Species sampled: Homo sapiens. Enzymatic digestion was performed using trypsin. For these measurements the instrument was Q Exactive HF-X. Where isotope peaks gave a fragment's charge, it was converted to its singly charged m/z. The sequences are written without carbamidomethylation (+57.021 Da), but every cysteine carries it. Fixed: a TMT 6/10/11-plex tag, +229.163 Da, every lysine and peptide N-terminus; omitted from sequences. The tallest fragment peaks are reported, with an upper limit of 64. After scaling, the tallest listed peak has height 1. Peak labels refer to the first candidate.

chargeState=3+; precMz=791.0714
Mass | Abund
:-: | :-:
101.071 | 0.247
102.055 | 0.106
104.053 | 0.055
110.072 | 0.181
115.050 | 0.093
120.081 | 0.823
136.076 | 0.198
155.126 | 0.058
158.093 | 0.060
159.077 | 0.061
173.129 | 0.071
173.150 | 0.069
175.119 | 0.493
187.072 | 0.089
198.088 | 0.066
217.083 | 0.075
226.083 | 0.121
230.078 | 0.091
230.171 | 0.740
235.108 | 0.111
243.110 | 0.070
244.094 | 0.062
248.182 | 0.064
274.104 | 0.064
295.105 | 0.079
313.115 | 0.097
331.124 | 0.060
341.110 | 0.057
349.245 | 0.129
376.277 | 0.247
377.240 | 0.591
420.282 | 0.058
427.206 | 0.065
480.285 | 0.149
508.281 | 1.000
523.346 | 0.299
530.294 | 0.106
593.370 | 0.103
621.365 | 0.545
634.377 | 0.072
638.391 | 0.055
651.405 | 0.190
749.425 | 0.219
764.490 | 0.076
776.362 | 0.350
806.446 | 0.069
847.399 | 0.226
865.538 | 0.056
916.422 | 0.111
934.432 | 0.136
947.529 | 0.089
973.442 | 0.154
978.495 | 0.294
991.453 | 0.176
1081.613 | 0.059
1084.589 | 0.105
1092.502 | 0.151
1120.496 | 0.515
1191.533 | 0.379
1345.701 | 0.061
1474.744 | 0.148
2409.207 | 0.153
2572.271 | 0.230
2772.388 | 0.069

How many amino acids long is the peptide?
The peptide has 17 residues.

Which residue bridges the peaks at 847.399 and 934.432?
A difference of 87.033 is observed; it matches serine (S), residue mass 87.032.

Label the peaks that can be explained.
* 376.277 = y1 +K
* 523.346 = y2 +F
* 651.405 = y3 +Q
* 764.490 = y4 +L
* 865.538 = y5 +T
* 1081.613 = y7 +SE
* 530.294 = b2 +YH
* 776.362 = b4 +MD
* 847.399 = b5 +A
* 934.432 = b6 +S
* 991.453 = b7 +G
* 1120.496 = b8 +E
* 1191.533 = b9 +A
* 634.377 = y3-NH3
* 916.422 = b6-H2O
* 973.442 = b7-H2O
* 1092.502 = a8
* 274.104 = int. DAS
* 331.124 = int. DASG
* 101.071 = Q immonium
* 102.055 = E immonium
* 104.053 = M immonium
* 110.072 = H immonium
* 120.081 = F immonium
* 136.076 = Y immonium
* 230.171 = intact tag

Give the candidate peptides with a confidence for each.
YHMDASGEAVSETLQFK
Assignment confidence: 0.99

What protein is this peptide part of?
SURP and G-patch domain-containing protein 2 (SUGP2, Q8IX01), residues 22 to 38.

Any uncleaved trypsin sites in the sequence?
The peptide contains none.

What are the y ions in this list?
y1, y2, y3, y4, y5 and y7.